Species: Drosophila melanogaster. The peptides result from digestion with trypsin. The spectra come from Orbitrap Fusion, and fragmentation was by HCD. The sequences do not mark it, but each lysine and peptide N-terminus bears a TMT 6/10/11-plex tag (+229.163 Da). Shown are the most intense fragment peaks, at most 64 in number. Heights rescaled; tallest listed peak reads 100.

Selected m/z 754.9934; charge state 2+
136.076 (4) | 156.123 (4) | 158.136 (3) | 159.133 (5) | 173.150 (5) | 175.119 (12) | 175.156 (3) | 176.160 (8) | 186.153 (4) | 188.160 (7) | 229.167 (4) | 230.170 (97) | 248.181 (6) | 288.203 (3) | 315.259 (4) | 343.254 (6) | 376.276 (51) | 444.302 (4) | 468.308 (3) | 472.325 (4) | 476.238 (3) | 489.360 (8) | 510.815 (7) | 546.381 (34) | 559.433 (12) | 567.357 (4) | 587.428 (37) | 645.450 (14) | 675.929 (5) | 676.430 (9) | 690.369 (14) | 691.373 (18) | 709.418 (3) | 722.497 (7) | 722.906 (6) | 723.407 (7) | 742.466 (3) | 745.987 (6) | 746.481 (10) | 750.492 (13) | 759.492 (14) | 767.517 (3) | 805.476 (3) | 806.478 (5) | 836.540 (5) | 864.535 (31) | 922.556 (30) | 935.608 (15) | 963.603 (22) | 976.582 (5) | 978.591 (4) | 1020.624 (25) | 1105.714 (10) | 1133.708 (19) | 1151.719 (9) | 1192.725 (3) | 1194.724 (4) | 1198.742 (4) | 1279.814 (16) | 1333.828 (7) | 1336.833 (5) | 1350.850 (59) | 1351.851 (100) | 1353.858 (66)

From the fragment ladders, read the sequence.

Precursor m/z 754.9934 at 2+ works out to 1507.972 Da neutral mass.

Take water plus a proton (19.018) as the start and read the y series from the C-terminus:
y1 376.276: +357.258 = K(+229.16)
y2 489.360: +113.084 = L/I
y3 546.381: +57.021 = G
y4 645.450: +99.069 = V
y5 759.492: +114.042 = N
y6 922.556: +163.064 = Y
From the end of the y ladder to the whole peptide (MH+): 586.42 = K(+229.16) with the terminal +229.16

b ions: N-terminus first, starting mass one proton (1.007):
b1 587.428: +586.421 = K(+229.16) with the terminal +229.16
b2 750.492: +163.064 = Y
b3 864.535: +114.043 = N
b4 963.603: +99.068 = V
b5 1020.624: +57.021 = G
b6 1133.708: +113.084 = L/I
Delta (MH+ - H2O - last b): 357.26 = K(+229.16)

The matched peptide reads KYNVGIK and has a calculated mass of 1507.969 Da. The steps do not tell L from I, so the letters chosen there are not shown by the ladders.

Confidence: near certain
Fragment assignments: imm. Y = 136.076, tag ion = 230.170, y1 = 376.276, y2 = 489.360, b5²⁺ = 510.815, y3 = 546.381, a1 = 559.433, b6²⁺ = 567.357, b1 = 587.428, y4 = 645.450, a2 = 722.497, y5-NH3 = 742.466, precursor-H2O²⁺ = 745.987, precursor-NH3²⁺ = 746.481, b2 = 750.492, y5 = 759.492, a3 = 836.540, b3 = 864.535, y6 = 922.556, a4 = 935.608, b4 = 963.603, b5 = 1020.624, a6 = 1105.714, b6 = 1133.708